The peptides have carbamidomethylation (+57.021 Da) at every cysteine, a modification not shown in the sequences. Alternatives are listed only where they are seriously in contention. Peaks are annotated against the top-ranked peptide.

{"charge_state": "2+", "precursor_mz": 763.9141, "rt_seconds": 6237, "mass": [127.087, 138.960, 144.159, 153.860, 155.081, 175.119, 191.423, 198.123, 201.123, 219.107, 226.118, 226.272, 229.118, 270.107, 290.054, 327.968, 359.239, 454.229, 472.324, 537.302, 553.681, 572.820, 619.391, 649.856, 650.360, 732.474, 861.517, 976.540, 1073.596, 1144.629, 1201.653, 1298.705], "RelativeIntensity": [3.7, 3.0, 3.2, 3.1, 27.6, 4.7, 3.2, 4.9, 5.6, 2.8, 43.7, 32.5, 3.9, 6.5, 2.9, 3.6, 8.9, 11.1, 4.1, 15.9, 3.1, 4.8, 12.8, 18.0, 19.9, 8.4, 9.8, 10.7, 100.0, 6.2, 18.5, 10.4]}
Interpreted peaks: 175.119: y1, 359.239: y3, 472.324: y4, 619.391: y5, 732.474: y6, 861.517: y7, 976.540: y8, 1073.596: y9, 537.302: y9++, 1144.629: y10, 572.820: y10++, 1201.653: y11, 1298.705: y12, 649.856: y12++, 229.118: b2, 454.229: b5, 201.123: a2, 127.087: internal PG-CO, 155.081: internal PG, 226.118: internal PGA, 270.107: internal DPG, 650.360: y12++ 13C
Rank 1: LDPGAPDELFILAR (99%)
Mods: none
Formula: C70H111N17O21
Theoretical neutral mass: 1525.8140 Da
Error: -0.3 ppm
Intensity explained: 85%
Bond coverage: 11 of 13
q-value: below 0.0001
Protein match: Uncharacterized protein (CHLRE_08g358549v5, A0A2K3DG74)
Location: 34-47
Organism: Chlamydomonas reinhardtii

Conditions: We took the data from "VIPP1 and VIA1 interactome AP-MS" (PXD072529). Organisms in this study: Synechocystis sp. PCC 6803 and Chlamydomonas reinhardtii. Sample conditions: extract: co-immunoprecipitation eluate, in-gel trypsin digest. Enzyme used for proteolysis: trypsin. Fragmented by HCD.